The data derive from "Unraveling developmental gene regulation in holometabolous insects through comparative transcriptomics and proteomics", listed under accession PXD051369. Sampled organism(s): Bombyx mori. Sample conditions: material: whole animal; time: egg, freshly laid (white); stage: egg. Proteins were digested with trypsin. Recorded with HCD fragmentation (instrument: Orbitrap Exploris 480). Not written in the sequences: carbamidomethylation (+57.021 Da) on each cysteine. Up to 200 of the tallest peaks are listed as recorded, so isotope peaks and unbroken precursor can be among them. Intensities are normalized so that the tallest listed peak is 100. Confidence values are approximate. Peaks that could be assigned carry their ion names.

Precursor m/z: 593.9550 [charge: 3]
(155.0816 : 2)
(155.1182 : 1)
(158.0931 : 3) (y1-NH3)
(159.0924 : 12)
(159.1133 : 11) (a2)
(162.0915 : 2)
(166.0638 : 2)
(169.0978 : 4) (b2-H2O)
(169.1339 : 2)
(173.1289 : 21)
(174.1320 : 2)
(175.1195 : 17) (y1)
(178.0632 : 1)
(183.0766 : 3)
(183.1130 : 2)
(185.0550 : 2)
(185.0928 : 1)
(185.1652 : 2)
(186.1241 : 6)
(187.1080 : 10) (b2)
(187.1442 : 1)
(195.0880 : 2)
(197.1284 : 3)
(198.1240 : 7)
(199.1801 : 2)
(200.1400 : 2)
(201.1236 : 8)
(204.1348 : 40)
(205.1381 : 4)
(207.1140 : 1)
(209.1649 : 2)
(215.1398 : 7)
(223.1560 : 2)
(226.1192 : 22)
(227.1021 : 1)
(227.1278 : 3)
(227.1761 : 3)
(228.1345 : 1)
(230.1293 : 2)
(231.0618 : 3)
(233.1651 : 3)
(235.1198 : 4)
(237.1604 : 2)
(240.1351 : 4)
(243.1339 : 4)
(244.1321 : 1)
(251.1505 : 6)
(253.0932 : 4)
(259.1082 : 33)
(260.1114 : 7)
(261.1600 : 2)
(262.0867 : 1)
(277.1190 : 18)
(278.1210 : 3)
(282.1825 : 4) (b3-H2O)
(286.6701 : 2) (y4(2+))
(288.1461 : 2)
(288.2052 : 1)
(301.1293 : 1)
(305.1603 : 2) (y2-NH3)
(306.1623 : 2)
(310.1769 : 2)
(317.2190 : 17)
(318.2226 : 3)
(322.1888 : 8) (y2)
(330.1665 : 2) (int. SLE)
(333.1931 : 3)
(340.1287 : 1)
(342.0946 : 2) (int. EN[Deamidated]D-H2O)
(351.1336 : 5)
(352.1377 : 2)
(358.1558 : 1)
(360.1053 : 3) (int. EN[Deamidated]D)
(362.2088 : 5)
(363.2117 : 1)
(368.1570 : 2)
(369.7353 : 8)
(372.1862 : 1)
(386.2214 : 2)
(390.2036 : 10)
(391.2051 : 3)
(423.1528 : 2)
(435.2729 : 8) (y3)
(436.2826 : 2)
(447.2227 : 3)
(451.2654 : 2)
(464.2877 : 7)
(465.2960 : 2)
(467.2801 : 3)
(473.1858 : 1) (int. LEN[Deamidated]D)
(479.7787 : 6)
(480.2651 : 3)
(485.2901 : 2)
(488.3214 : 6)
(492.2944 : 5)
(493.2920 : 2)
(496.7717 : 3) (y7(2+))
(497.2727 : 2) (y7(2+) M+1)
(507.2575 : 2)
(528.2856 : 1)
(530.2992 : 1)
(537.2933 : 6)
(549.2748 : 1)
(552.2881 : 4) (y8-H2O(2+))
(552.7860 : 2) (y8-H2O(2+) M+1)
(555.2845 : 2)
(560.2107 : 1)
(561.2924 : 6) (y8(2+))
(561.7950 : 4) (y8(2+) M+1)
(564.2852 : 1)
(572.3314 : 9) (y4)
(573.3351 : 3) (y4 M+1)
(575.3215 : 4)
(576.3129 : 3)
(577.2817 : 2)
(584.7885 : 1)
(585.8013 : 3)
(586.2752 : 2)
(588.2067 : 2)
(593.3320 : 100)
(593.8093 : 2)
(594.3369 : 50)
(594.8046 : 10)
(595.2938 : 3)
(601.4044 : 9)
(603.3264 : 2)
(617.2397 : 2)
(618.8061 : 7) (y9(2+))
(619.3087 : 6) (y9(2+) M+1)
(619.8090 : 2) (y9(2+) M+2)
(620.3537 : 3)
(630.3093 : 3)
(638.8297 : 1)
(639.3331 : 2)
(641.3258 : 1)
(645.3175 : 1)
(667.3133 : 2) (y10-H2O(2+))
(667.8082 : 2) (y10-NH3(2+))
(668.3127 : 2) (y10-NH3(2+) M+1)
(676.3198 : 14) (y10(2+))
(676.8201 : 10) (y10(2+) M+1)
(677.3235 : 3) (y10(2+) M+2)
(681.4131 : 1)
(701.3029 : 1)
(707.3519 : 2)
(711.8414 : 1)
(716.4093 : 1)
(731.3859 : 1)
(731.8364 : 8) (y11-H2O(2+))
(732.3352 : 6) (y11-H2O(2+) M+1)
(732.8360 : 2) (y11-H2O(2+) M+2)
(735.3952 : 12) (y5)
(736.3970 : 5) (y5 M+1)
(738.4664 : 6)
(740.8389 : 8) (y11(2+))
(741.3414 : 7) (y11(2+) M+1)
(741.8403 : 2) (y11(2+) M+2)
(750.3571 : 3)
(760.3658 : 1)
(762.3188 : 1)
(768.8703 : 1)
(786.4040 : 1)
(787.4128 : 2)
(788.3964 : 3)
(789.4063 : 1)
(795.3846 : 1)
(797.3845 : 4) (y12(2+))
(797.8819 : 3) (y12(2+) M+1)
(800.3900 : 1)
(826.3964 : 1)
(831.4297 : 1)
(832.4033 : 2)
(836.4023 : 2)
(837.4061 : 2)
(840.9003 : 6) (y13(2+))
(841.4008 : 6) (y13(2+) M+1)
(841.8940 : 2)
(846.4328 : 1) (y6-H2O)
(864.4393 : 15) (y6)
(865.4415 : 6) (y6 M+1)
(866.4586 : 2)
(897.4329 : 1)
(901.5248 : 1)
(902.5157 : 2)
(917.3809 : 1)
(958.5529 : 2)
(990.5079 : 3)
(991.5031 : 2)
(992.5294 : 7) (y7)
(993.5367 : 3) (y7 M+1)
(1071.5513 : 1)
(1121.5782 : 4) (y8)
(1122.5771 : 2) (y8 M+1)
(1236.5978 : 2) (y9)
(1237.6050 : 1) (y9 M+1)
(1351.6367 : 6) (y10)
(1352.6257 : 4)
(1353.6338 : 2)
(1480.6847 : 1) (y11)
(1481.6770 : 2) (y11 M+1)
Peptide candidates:
- VSLEN[Deamidated]DEKEYHLFR	confident, 99%
Chemical formula: C79H118N20O27 | Monoisotopic mass: 1778.8475 Da | Precursor error: -2.4 ppm | Bonds covered: 13 of 13 | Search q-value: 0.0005 | Protein: 10 kDa heat shock protein, mitochondrial (A0A8R2ARM1) | Precursor neutral mass: 1778.843 Da | Order not fixed by the main ion series: none